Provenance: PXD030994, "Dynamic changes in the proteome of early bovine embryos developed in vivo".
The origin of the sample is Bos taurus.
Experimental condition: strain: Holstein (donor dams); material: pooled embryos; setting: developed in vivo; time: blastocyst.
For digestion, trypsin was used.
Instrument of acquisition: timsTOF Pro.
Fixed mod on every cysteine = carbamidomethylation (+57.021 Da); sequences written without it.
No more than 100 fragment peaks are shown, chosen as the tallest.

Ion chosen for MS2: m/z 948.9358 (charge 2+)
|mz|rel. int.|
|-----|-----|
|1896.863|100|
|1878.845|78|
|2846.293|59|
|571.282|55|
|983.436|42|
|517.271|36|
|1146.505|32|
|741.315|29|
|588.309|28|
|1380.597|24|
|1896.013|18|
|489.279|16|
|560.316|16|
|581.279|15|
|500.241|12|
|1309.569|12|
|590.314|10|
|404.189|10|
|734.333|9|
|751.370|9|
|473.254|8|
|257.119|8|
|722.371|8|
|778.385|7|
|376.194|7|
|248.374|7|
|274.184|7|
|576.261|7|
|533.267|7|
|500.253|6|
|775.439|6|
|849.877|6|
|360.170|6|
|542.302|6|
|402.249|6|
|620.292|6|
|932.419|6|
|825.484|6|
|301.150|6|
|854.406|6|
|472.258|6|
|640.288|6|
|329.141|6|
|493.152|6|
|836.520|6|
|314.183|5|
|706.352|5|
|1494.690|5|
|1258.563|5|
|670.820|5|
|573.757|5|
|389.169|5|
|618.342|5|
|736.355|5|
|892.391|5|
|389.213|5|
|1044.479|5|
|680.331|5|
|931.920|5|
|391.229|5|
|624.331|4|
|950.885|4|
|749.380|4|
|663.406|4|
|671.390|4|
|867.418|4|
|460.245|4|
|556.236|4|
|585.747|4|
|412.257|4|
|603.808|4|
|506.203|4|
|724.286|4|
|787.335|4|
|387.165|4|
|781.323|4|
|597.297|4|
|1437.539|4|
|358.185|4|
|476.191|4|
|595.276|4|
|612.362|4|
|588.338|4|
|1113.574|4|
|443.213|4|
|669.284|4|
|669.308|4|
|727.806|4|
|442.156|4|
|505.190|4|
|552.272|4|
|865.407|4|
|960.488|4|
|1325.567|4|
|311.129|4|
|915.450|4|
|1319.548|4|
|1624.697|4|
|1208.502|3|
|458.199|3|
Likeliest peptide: QAGFLAYYEICCFVR 0.99
Modifications: only the fixed ones | Formula: C87H125N21O23S2 | Calculated monoisotopic mass: 1895.8699 Da | Intensity explained: 48% | Backbone bonds with an ion: 10 of 14 | Order not fixed by the main ion series: Q1-G3, C12-F13, V14-R15
Peak annotations:
  274.184 y2
  581.279 y4
  741.315 y5
  854.406 y6
  983.436 y7
  1146.505 y8
  573.757 y8(2+)
  1309.569 y9
  1380.597 y10
  257.119 b3
  404.189 b4
  517.271 b5
  588.309 b6
  751.370 b7
  724.286 y5-NH3
  387.165 b4-NH3
  500.253 b5-NH3
  571.282 b6-NH3
  734.333 b7-NH3
  376.194 a4
  489.279 a5
  560.316 a6
  1896.863 precursor
  389.213 int. AGFL